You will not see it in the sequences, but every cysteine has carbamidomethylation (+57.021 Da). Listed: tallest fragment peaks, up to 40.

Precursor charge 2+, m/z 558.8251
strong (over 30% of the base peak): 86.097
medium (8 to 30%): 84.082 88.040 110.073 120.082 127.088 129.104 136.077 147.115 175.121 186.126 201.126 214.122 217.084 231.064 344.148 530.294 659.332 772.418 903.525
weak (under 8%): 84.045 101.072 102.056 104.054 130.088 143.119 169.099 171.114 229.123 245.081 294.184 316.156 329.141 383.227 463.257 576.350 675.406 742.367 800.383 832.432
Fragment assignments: 147.115 -> y1, 463.257 -> y4, 576.350 -> y5, 675.406 -> y6, 903.525 -> y8, 214.122 -> b2, 129.104 -> y1-H2O, 130.088 -> y1-NH3, 186.126 -> a2, 84.045 -> immonium Q-NH3, 84.082 -> immonium K-NH3, 86.097 -> immonium L/I, 88.040 -> immonium D, 101.072 -> immonium Q
Rank 1: NVDLVLSQTK 0.85
Modifications: none; Molecular formula: C48H85N13O17; Mass error: +15.2 ppm; Share of listed intensity explained: 48%; Source protein: Laminin subunit beta-3 (LAMB3, Q13751); Neutral mass: 1115.636 Da; Cleavage: one end was not made by the enzyme; Order taken from the database: N1-V2, D3-L4, S7-T9

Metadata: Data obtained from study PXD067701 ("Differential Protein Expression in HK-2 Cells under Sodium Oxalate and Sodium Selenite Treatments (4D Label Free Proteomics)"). Source species: Homo sapiens. Conditions of this sample: strain: HK-2; material: cells. The protease used was trypsin. How were the spectra acquired? On Q Exactive, using HCD.